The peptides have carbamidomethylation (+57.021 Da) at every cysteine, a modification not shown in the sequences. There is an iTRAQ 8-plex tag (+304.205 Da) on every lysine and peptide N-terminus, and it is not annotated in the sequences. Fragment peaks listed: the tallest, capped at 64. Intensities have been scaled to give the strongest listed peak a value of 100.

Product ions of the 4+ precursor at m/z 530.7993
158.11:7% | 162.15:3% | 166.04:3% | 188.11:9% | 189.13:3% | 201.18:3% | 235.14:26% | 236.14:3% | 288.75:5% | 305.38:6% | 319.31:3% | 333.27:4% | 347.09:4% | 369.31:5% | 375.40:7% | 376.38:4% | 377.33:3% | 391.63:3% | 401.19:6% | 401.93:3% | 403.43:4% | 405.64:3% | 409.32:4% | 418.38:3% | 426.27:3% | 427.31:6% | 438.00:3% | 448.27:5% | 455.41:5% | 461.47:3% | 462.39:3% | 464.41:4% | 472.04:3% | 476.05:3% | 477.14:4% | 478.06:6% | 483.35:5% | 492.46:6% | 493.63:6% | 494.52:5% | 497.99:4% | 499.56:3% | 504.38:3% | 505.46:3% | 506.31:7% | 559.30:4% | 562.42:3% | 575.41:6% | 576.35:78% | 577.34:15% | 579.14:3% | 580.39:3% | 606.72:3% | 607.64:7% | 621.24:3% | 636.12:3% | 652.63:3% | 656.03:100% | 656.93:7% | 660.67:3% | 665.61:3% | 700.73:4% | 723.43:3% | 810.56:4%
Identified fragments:
  369.31 y3 +PPR
  656.03 y9^2
  576.35 b2 +RD
  810.56 b4 +PH
  577.34 b2 13C
Putative peptide: RDPHPGEPEKPPR (high)
Mods: only the fixed ones; Calculated mass: 2119.1748 Da; Precursor mass error: -3.2 ppm; Bonds covered: 3 of 12; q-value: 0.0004; Order not fixed by the main ion series: R1-D2, P3-H4, P5-K10, P11-R13

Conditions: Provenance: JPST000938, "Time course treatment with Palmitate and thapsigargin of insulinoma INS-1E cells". The analysed material came from Rattus rattus. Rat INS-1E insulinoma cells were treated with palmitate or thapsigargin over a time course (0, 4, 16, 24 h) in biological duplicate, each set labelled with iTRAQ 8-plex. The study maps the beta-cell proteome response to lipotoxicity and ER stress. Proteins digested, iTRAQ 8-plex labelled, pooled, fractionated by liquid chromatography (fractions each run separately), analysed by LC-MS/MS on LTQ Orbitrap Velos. Conditions of this sample: material: INS-1E insulinoma cells; strain: INS-1E. Enzymatic digestion was performed using trypsin. Mass spectrometer: LTQ Orbitrap Velos. Fragmentation method: CID. The fragment scans are low resolution (about ±0.5 m/z).